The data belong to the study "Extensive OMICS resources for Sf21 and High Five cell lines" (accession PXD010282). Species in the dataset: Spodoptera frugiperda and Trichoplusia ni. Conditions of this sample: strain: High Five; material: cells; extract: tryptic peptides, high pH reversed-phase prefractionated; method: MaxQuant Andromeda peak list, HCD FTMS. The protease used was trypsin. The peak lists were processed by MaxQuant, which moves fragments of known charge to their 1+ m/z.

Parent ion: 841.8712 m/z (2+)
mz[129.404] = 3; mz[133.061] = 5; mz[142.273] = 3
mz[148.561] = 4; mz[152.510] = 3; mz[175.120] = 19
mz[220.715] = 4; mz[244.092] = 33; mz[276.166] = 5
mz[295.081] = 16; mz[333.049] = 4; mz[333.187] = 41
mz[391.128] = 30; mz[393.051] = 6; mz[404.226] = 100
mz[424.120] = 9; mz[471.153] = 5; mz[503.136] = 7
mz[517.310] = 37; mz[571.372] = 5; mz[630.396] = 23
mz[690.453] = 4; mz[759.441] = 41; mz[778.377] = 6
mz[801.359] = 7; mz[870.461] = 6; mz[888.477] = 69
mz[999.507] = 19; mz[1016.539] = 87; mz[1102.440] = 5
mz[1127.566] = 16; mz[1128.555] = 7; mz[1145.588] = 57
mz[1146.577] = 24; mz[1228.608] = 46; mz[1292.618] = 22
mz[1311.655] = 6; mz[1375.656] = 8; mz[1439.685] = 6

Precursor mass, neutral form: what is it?
Subtract 1.00728 from the m/z and multiply the result by 2: 1681.728 Da.

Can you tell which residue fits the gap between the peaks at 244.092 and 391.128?
The separation is 147.036, consistent with methionine (M) with oxidation at residue mass 147.035.

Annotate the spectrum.
y4+ (404.226) | y9+ (1016.539) | y8+ (888.477) | y10+ (1145.588) | y3+ (333.187) | y7+ (759.441) | y5+ (517.310) | b2+ (244.092) | b3+ (391.128) | y6+ (630.396) | y11+ (1292.618) | y9-NH3+ (999.507) | y1+ (175.120) | int. M[Oxidation]M[Oxidation] (295.081) | y10-H2O+ (1127.566) | int. M[Oxidation]M[Oxidation]E (424.120) | y12-CH4SO+ (1375.656) | y10-NH3+ (1128.555) | y8-H2O+ (870.461) | y2+ (276.166) | b9-CH4SO+ (1102.440)

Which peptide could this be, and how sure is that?
#1 DQM[Oxidation]M[Oxidation]EQEELIAGTR - 99%

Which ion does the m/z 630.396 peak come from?
m/z 630.396 is labelled y6+, which refers to the last 6 residues (LIAGTR), charge 1+.

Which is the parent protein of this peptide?
Kinesin-like protein (LOC113504608, A0A7E5WR31, Trichoplusia ni), residues 455 to 468.

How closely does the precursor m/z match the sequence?
Calc. m/z 841.8716, error -0.5 ppm.

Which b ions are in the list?
b2 and b3.